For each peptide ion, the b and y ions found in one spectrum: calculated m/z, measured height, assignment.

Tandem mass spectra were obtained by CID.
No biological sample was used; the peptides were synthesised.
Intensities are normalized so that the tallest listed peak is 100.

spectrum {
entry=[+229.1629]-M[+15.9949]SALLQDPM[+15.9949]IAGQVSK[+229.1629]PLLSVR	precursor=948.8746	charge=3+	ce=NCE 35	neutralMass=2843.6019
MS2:
productMz=684.440, int=17, id=y6
productMz=761.443, int=6, id=b5
productMz=889.501, int=100, id=b6
productMz=921.048, int=67, id=y15^2
productMz=1004.528, int=61, id=b7
productMz=1081.092, int=6, id=b16^2
productMz=1099.132, int=6, id=y18^2
productMz=1128.730, int=11, id=y8
productMz=1234.709, int=11, id=y21^2
productMz=1412.879, int=6, id=y11
}

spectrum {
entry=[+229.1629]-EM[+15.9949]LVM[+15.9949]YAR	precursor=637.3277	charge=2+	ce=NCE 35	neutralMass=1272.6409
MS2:
productMz=246.156, int=9, id=y2
productMz=359.213, int=100, id=b1
productMz=409.219, int=18, id=y3
productMz=506.248, int=18, id=b2
productMz=556.255, int=27, id=y4
productMz=619.332, int=55, id=b3
productMz=655.323, int=27, id=y5
productMz=718.401, int=82, id=b4
productMz=768.407, int=27, id=y6
productMz=865.436, int=73, id=b5
productMz=915.443, int=36, id=y7
productMz=1028.499, int=18, id=b6
productMz=1099.536, int=55, id=b7
}

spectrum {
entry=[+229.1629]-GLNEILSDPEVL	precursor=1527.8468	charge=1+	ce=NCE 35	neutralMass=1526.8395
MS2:
productMz=514.319, int=5, id=b3
productMz=643.361, int=21, id=b4
productMz=756.445, int=23, id=b5
productMz=869.529, int=27, id=b6
productMz=956.561, int=15, id=b7
productMz=1071.588, int=100, id=b8
productMz=1168.641, int=1, id=b9
productMz=1297.684, int=18, id=b10
productMz=1396.752, int=39, id=b11
}

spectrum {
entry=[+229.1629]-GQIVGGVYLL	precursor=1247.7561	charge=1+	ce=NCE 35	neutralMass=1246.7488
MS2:
productMz=415.250, int=10, id=b2
productMz=528.334, int=18, id=b3
productMz=627.403, int=30, id=b4
productMz=684.424, int=15, id=b5
productMz=741.446, int=32, id=b6
productMz=840.514, int=67, id=b7
productMz=1003.577, int=83, id=b8
productMz=1116.661, int=100, id=b9
}

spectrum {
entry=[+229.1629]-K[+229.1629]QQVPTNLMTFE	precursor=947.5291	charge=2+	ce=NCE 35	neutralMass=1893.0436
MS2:
productMz=295.129, int=2, id=y2
productMz=527.217, int=1, id=y4
productMz=570.861, int=4, id=b6^2
productMz=587.428, int=14, id=b1
productMz=627.882, int=50, id=b7^2
productMz=640.301, int=7, id=y5
productMz=684.424, int=100, id=b8^2
productMz=715.487, int=8, id=b2
productMz=749.944, int=95, id=b9^2
productMz=800.468, int=69, id=b10^2
productMz=843.545, int=56, id=b3
productMz=874.003, int=51, id=b11^2
productMz=1051.513, int=2, id=y9
productMz=1140.714, int=4, id=b6
productMz=1254.757, int=6, id=b7
productMz=1367.841, int=8, id=b8
productMz=1498.882, int=5, id=b9
productMz=1599.929, int=1, id=b10
}

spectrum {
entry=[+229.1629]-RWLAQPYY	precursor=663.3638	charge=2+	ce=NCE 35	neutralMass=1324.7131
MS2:
productMz=345.145, int=15, id=y2
productMz=378.740, int=4, id=b4^2
productMz=386.271, int=6, id=b1
productMz=442.197, int=36, id=y3
productMz=442.769, int=54, id=b5^2
productMz=491.295, int=54, id=b6^2
productMz=570.256, int=2, id=y4
productMz=572.827, int=86, id=b7^2
productMz=641.293, int=3, id=y5
productMz=685.435, int=8, id=b3
productMz=756.472, int=20, id=b4
productMz=884.530, int=100, id=b5
productMz=940.456, int=2, id=y7
productMz=1144.646, int=3, id=b7
}

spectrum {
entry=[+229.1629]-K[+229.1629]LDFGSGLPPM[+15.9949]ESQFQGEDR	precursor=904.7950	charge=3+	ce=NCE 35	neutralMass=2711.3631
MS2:
productMz=290.146, int=2, id=y2
productMz=408.273, int=30, id=b3^2
productMz=476.210, int=4, id=y4
productMz=481.807, int=2, id=b4^2
productMz=510.318, int=3, id=b5^2
productMz=553.834, int=6, id=b6^2
productMz=582.345, int=41, id=b7^2
productMz=587.428, int=5, id=b1
productMz=604.269, int=3, id=y5
productMz=638.887, int=75, id=b8^2
productMz=670.283, int=6, id=y11^2
productMz=687.413, int=100, id=b9^2
productMz=700.512, int=2, id=b2
productMz=718.809, int=78, id=y12^2
productMz=735.940, int=1, id=b10^2
productMz=751.337, int=8, id=y6
productMz=775.351, int=8, id=y13^2
productMz=809.457, int=1, id=b11^2
productMz=815.539, int=8, id=b3
productMz=847.378, int=1, id=y15^2
productMz=873.979, int=12, id=b12^2
productMz=875.889, int=1, id=y16^2
productMz=879.396, int=5, id=y7
productMz=949.423, int=1, id=y17^2
productMz=962.608, int=3, id=b4
productMz=966.428, int=11, id=y8
productMz=981.524, int=2, id=b14^2
productMz=1006.936, int=1, id=y18^2
productMz=1019.629, int=3, id=b5
productMz=1055.058, int=1, id=b15^2
productMz=1095.470, int=5, id=y9
productMz=1106.661, int=3, id=b6
productMz=1119.088, int=3, id=b16^2
productMz=1147.598, int=3, id=b17^2
productMz=1163.682, int=9, id=b7
productMz=1212.120, int=3, id=b18^2
productMz=1242.505, int=2, id=y10
productMz=1269.633, int=10, id=b19^2
productMz=1276.767, int=84, id=b8
productMz=1339.558, int=9, id=y11
productMz=1373.819, int=8, id=b9
productMz=1436.611, int=29, id=y12
productMz=1833.982, int=1, id=b13
productMz=1897.839, int=3, id=y17
}

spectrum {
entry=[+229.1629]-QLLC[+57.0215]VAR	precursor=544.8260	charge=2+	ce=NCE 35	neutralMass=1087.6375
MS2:
productMz=175.119, int=31, id=y1
productMz=246.156, int=4, id=y2
productMz=345.224, int=8, id=y3
productMz=358.229, int=61, id=b1
productMz=471.313, int=49, id=b2
productMz=505.255, int=21, id=y4
productMz=584.397, int=72, id=b3
productMz=618.339, int=41, id=y5
productMz=731.423, int=100, id=y6
productMz=744.428, int=92, id=b4
productMz=843.496, int=85, id=b5
productMz=914.533, int=91, id=b6
}

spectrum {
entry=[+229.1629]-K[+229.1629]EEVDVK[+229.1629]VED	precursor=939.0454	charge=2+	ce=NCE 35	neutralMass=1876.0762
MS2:
productMz=530.308, int=5, id=b5^2
productMz=579.842, int=1, id=b6^2
productMz=587.428, int=15, id=b1
productMz=716.471, int=16, id=b2
productMz=719.414, int=12, id=y4
productMz=758.471, int=52, id=b7^2
productMz=808.005, int=37, id=b8^2
productMz=818.482, int=79, id=y5
productMz=845.513, int=21, id=b3
productMz=872.527, int=87, id=b9^2
productMz=944.582, int=5, id=b4
productMz=1032.578, int=12, id=y7
productMz=1059.609, int=100, id=b5
productMz=1158.677, int=13, id=b6
productMz=1161.620, int=10, id=y8
productMz=1290.663, int=12, id=y9
}

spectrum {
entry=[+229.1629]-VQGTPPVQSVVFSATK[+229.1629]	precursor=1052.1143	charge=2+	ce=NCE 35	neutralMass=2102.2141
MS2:
productMz=329.239, int=9, id=b1
productMz=376.276, int=7, id=y1
productMz=457.297, int=12, id=b2
productMz=477.323, int=10, id=y2
productMz=514.319, int=15, id=b3
productMz=548.361, int=11, id=y3
productMz=598.348, int=2, id=y9^2
productMz=615.366, int=66, id=b4
productMz=635.393, int=20, id=y4
productMz=696.408, int=2, id=y11^2
productMz=712.419, int=1, id=b5
productMz=744.935, int=47, id=y12^2
productMz=782.461, int=26, id=y5
productMz=809.472, int=1, id=b6
productMz=881.529, int=21, id=y6
productMz=887.999, int=1, id=y15^2
productMz=908.540, int=11, id=b7
productMz=980.598, int=6, id=y7
productMz=1036.599, int=9, id=b8
productMz=1067.630, int=15, id=y8
productMz=1123.631, int=2, id=b9
productMz=1195.688, int=13, id=y9
productMz=1222.699, int=13, id=b10
productMz=1294.757, int=2, id=y10
productMz=1321.768, int=11, id=b11
productMz=1391.810, int=17, id=y11
productMz=1468.836, int=9, id=b12
productMz=1488.862, int=100, id=y12
productMz=1555.868, int=4, id=b13
productMz=1589.910, int=4, id=y13
productMz=1626.905, int=3, id=b14
productMz=1646.932, int=9, id=y14
productMz=1727.953, int=6, id=b15
productMz=1774.990, int=6, id=y15
}

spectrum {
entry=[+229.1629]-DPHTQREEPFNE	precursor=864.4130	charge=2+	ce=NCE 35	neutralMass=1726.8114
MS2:
productMz=262.103, int=1, id=y2
productMz=345.197, int=62, id=b1
productMz=506.225, int=9, id=y4
productMz=547.283, int=4, id=b7^2
productMz=579.309, int=3, id=b3
productMz=611.804, int=18, id=b8^2
productMz=635.267, int=2, id=y5
productMz=643.792, int=1, id=y10^2
productMz=660.331, int=3, id=b9^2
productMz=680.357, int=1, id=b4
productMz=692.318, int=9, id=y11^2
productMz=733.865, int=7, id=b10^2
productMz=790.886, int=21, id=b11^2
productMz=808.415, int=3, id=b5
productMz=920.411, int=3, id=y7
productMz=964.516, int=1, id=b6
productMz=1048.469, int=3, id=y8
productMz=1093.559, int=3, id=b7
productMz=1149.517, int=7, id=y9
productMz=1222.601, int=11, id=b8
productMz=1286.576, int=2, id=y10
productMz=1383.629, int=100, id=y11
}

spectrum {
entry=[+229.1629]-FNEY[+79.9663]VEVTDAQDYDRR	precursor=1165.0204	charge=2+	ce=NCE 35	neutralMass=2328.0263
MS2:
productMz=331.220, int=5, id=y2
productMz=377.239, int=1, id=b1
productMz=446.247, int=1, id=y3
productMz=491.282, int=6, id=b2
productMz=519.734, int=3, id=y8^2
productMz=570.257, int=1, id=y9^2
productMz=609.310, int=20, id=y4
productMz=619.792, int=2, id=y10^2
productMz=620.324, int=17, id=b3
productMz=684.313, int=8, id=y11^2
productMz=724.337, int=1, id=y5
productMz=852.396, int=6, id=y6
productMz=855.362, int=5, id=y13^2
productMz=863.354, int=28, id=b4
productMz=919.883, int=6, id=y14^2
productMz=923.433, int=86, id=y7
productMz=962.422, int=14, id=b5
productMz=1038.460, int=44, id=y8
productMz=1077.965, int=10, id=b15^2
productMz=1091.465, int=35, id=b6
productMz=1139.508, int=20, id=y9
productMz=1190.533, int=17, id=b7
productMz=1238.576, int=13, id=y10
productMz=1291.581, int=8, id=b8
productMz=1367.619, int=5, id=y11
productMz=1406.608, int=100, id=b9
productMz=1466.687, int=7, id=y12
productMz=1477.645, int=3, id=b10
productMz=1605.703, int=7, id=b11
productMz=1709.717, int=9, id=y13
productMz=1720.730, int=52, id=b12
productMz=1838.759, int=4, id=y14
productMz=1883.794, int=2, id=b13
productMz=1952.802, int=5, id=y15
productMz=1998.821, int=38, id=b14
}

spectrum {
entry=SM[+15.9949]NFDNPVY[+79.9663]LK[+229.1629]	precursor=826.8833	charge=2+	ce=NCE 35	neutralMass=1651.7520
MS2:
productMz=349.118, int=3, id=b3
productMz=376.276, int=59, id=y1
productMz=464.759, int=3, id=y5^2
productMz=489.360, int=42, id=y2
productMz=496.186, int=10, id=b4
productMz=521.780, int=4, id=y6^2
productMz=579.294, int=2, id=y7^2
productMz=611.213, int=19, id=b5
productMz=652.828, int=6, id=y8^2
productMz=709.850, int=23, id=y9^2
productMz=725.256, int=26, id=b6
productMz=732.389, int=45, id=y3
productMz=783.367, int=22, id=y10^2
productMz=831.458, int=3, id=y4
productMz=921.377, int=12, id=b8
productMz=928.511, int=100, id=y5
productMz=1042.554, int=31, id=y6
productMz=1157.581, int=19, id=y7
productMz=1164.407, int=17, id=b9
productMz=1277.491, int=21, id=b10
productMz=1304.649, int=5, id=y8
productMz=1418.692, int=2, id=y9
}

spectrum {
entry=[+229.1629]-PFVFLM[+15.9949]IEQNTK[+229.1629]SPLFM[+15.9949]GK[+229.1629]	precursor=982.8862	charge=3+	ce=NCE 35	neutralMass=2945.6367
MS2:
productMz=573.360, int=1, id=b3
productMz=720.428, int=1, id=b4
productMz=833.512, int=2, id=b5
productMz=937.538, int=2, id=y6
productMz=962.044, int=100, id=b12^2
productMz=1005.560, int=2, id=b13^2
productMz=1024.570, int=1, id=y7
}